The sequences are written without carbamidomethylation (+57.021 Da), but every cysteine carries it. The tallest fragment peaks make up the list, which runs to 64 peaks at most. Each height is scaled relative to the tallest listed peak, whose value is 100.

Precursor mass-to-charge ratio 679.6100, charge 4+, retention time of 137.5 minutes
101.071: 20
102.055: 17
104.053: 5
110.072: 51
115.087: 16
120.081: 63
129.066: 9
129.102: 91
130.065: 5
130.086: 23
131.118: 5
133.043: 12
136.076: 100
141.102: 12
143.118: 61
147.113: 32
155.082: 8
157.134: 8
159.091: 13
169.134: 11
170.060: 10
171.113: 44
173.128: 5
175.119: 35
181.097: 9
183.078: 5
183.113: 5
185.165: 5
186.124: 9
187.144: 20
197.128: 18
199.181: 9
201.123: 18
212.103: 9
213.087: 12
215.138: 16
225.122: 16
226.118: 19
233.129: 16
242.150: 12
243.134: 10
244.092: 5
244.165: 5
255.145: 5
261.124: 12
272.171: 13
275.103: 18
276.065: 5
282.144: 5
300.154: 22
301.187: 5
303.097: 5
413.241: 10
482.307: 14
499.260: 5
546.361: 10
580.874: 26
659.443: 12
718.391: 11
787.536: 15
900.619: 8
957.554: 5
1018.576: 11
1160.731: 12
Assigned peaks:
* 147.113 = y1 +K
* 546.361 = y5
* 659.443 = y6 +I
* 787.536 = y7 +K
* 900.619 = y8 +I
* 1160.731 = y10 +PY
* 580.874 = y10 2+
* 718.391 = y12 2+ +CD
* 171.113 = b2 +GL
* 300.154 = b3 +E
* 413.241 = b4 +L
* 129.102 = y1-H2O
* 130.086 = y1-NH3
* 282.144 = b3-H2O
* 143.118 = a2
* 101.071 = immonium Q
* 102.055 = immonium E
* 133.043 = immonium C(cam)
* 136.076 = immonium Y
Ranking:
  GLELQPQDNNGLCDPYIKITLGKK isolated at M+1: likely, 80%
  GLELQPQDNN(+0.98)GLCDPYIKITLGKK: long shot, 5%

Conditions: Sample from Homo sapiens. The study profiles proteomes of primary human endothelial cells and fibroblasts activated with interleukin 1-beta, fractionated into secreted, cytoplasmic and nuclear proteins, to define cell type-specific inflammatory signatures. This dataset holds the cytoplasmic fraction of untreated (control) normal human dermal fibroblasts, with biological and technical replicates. Cells fractionated into secreted, cytoplasmic and nuclear fractions; proteins digested for bottom-up data-dependent LC-MS/MS on a Q Exactive Orbitrap; MaxQuant label-free quantification. The sample: material: primary fibroblasts; treatment: untreated control; extract: cytoplasmic fraction; method: LC-MS/MS data-dependent, Q Exactive, label-free. Proteins were subjected to digestion with trypsin. MS2 fragmentation method: HCD.